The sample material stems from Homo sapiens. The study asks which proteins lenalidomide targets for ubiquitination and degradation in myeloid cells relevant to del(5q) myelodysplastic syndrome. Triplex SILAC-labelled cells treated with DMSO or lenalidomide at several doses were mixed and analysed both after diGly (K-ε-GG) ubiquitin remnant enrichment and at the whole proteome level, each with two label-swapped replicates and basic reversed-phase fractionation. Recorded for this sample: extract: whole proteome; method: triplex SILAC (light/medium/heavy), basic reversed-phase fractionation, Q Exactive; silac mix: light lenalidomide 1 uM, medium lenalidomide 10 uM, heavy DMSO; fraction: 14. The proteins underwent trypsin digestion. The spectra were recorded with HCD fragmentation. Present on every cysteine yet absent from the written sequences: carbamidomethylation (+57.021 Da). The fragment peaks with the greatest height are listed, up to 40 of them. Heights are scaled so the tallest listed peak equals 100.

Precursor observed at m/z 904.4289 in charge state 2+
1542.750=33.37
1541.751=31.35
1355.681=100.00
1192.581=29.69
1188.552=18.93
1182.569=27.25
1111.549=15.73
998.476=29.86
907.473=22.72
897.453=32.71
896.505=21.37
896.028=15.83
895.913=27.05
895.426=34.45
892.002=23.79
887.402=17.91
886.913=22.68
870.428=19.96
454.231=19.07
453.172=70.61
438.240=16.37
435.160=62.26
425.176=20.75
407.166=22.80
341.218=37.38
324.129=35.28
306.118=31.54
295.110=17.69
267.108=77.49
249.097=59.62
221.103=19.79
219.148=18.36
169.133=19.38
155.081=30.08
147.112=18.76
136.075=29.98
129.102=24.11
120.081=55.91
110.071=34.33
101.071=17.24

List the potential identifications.
EHGEPFIQACMTFLK
How sure: 99%

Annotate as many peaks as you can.
Q immonium at 101.07, H immonium at 110.07, F immonium at 120.08, y1-H2O+ at 129.10, y1+ at 147.11, b2-H2O+ at 249.10, b2+ at 267.11, b3-H2O+ at 306.12, b3+ at 324.13, a4+ at 425.18, b4-H2O+ at 435.16, b4+ at 453.17, p-H2O++ at 895.43, p-NH3++ at 895.91, y8+ at 998.48, y11+ at 1355.68, y13+ at 1541.75, y13+ 13C at 1542.75

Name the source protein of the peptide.
CCR4-NOT transcription complex subunit 1 (CNOT1, A5YKK6), residues 607 to 621.

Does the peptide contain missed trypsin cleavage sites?
There are none.

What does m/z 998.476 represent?
The signal at m/z 998.476 is annotated y8+: the last 8 residues (QACMTFLK), charge 1+.